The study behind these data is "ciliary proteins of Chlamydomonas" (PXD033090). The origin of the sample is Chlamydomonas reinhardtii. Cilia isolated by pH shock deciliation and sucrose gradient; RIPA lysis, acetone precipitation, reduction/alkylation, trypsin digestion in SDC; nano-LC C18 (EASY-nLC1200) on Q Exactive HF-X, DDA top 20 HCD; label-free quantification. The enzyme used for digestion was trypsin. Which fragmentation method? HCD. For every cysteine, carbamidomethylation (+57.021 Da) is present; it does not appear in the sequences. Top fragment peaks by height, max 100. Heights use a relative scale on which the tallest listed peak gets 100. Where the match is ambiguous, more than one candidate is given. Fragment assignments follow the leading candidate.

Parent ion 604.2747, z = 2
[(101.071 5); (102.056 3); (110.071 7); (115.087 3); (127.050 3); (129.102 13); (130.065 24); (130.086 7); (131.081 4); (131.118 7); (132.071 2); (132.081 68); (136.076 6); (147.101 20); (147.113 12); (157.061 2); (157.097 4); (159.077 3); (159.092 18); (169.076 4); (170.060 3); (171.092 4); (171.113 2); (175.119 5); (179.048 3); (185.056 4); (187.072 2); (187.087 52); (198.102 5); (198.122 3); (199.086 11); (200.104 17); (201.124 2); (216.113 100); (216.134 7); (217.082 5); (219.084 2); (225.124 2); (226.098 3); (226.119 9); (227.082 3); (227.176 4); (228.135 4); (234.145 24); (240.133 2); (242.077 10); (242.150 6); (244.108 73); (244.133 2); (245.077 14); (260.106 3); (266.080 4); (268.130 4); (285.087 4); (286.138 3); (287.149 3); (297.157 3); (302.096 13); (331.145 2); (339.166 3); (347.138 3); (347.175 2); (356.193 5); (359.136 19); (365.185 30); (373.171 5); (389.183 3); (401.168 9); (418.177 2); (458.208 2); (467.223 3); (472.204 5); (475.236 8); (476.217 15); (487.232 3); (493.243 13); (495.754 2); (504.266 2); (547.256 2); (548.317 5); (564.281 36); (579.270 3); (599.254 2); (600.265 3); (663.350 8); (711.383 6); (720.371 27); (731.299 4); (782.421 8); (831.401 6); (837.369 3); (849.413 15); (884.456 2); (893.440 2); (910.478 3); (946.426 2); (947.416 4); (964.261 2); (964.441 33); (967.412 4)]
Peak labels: 147.113: y1 | 234.145: y2 | 365.185: y3 | 493.243: y4 | 564.281: y5 | 663.350: y6 | 720.371: y7 | 849.413: y8 | 964.441: y9 | 244.108: b2 | 359.136: b3 | 129.102: y1-H2O | 130.086: y1-NH3 | 216.134: y2-H2O | 347.175: y3-H2O | 475.236: y4-H2O | 476.217: y4-NH3 | 547.256: y5-NH3 | 831.401: y8-H2O | 946.426: y9-H2O | 947.416: y9-NH3 | 226.098: b2-H2O | 216.113: a2 | 157.097: internal GV | 159.077: internal EG-CO | 171.113: internal VA | 187.072: internal EG | 200.104: internal AQ | 217.082: internal DE-CO | 228.135: internal GVA | 245.077: internal DE | 260.106: internal QM | 268.130: internal EGV-H2O | 286.138: internal EGV | 302.096: internal DEG | 331.145: internal AQM | 347.138: internal QMS | 356.193: internal GVAQ | 401.168: internal DEGV | 418.177: internal AQMS | 101.071: Q immonium | 102.056: E immonium | 159.092: W immonium
Leading candidate: GWDEGVAQMSK (99%)
PTMs: none
Explained intensity: 61%
Cleavages seen: 9 of 10
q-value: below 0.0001
Order not shown by the fragments: G1-W2